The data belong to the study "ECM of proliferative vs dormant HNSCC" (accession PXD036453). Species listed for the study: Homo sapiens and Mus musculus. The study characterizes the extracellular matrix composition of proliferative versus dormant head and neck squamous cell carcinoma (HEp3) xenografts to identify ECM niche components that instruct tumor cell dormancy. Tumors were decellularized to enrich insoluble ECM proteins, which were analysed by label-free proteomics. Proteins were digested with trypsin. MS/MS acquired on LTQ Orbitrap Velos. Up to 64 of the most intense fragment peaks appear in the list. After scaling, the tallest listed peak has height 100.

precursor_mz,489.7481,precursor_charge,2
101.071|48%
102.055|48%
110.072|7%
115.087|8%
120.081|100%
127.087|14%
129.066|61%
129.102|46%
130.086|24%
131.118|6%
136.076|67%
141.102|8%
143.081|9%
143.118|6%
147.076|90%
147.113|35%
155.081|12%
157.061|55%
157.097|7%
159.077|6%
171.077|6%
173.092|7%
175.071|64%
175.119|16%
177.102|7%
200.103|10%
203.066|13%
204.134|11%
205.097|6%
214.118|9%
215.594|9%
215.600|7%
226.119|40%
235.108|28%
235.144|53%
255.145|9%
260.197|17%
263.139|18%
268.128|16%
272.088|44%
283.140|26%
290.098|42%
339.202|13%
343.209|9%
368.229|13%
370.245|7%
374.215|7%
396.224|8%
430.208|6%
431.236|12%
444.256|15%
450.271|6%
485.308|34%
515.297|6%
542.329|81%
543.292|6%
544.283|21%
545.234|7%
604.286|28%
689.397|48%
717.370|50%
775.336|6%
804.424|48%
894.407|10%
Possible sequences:
- SSDFGPQIK 99%
Modifications: none | Calculated monoisotopic mass: 977.4818 Da | Error: -0.2 ppm | Bond coverage: 6 of 8 | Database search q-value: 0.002 | From protein: EMILIN-2 (Emilin2, Q8K482) | Taxon: Mus musculus | Observed mass: 977.482 Da
Fragment assignments: 147.113: y1 | 260.197: y2 | 485.308: y4 | 542.329: y5 | 689.397: y6 | 804.424: y7 | 175.071: b2 | 290.098: b3 | 129.102: y1-H2O | 130.086: y1-NH3 | 370.245: y3-H2O | 157.061: b2-H2O | 272.088: b3-H2O | 147.076: a2 | 127.087: GP-CO internal | 155.081: GP internal | 177.102: FG-CO internal | 203.066: SD internal | 205.097: FG internal | 226.119: PQ internal | 283.140: GPQ internal | 339.202: PQI internal | 396.224: GPQI internal | 430.208: FGPQ internal | 101.071: Imm-Q | 120.081: Imm-F